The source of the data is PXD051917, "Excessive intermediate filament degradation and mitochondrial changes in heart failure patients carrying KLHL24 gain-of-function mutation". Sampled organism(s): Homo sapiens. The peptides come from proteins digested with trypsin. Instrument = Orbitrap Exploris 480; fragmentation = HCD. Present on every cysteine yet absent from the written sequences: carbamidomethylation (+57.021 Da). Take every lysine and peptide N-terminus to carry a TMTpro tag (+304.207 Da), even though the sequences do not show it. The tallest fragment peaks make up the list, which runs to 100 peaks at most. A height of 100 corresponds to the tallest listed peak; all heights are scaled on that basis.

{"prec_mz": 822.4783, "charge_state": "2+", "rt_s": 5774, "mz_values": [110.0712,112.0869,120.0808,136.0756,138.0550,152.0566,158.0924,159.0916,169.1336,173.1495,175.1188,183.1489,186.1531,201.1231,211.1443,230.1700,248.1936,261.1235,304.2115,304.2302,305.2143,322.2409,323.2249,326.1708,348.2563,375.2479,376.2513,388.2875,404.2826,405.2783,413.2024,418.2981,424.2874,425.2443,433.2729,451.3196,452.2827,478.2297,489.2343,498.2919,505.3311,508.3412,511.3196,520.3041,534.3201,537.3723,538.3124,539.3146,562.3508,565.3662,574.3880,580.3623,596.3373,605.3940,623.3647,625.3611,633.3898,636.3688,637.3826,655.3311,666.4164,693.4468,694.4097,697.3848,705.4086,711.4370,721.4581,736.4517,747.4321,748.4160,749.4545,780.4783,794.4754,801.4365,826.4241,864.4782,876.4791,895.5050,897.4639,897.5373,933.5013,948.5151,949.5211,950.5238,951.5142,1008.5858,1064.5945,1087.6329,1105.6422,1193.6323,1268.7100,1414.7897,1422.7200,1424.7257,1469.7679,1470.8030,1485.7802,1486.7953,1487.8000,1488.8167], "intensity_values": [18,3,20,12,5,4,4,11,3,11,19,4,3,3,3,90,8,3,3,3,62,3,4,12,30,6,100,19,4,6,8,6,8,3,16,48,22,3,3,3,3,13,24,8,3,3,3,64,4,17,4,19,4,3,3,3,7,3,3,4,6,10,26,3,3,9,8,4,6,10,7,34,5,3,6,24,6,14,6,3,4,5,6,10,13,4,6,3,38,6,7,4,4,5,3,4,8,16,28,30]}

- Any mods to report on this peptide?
  None to report.

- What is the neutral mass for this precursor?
  1642.942 Da, where the mass equals 2 times (m/z − 1.00728).

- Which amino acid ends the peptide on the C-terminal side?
  It is lysine (K).

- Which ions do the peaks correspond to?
  451.32 [y1]; 580.36 [y2]; 693.45 [y3]; 780.48 [y4]; 895.51 [y5]; 1008.59 [y6]; 1105.64 [y7]; 1268.71 [y8]; 376.25 [b1]; 539.31 [b2]; 636.37 [b3]; 749.45 [b4]; 864.48 [b5]; 951.51 [b6]; 1064.59 [b7]; 1193.63 [b8]; 562.35 [y2-H2O]; 1087.63 [y7-H2O]; 933.50 [b6-H2O]; 348.26 [a1]; 511.32 [a2]; 721.46 [a4]; 326.17 [PLD internal]; 413.20 [PLDS internal]; 489.23 [YPLD internal]; 655.33 [PLDSLE internal]; 136.08 [Y immonium]; 305.21 [intact tag]

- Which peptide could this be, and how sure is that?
  AYPLDSLEK
Match probability: 99%

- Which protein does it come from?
  Rab GTPase-binding effector protein 2 (RABEP2, Q9H5N1), residues 132 to 140.

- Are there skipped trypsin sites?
  It has none.

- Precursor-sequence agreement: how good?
  The theoretical m/z is 822.4786, which gives an error of -0.4 ppm.

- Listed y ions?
  y1, y2, y3, y4, y5, y6, y7 and y8.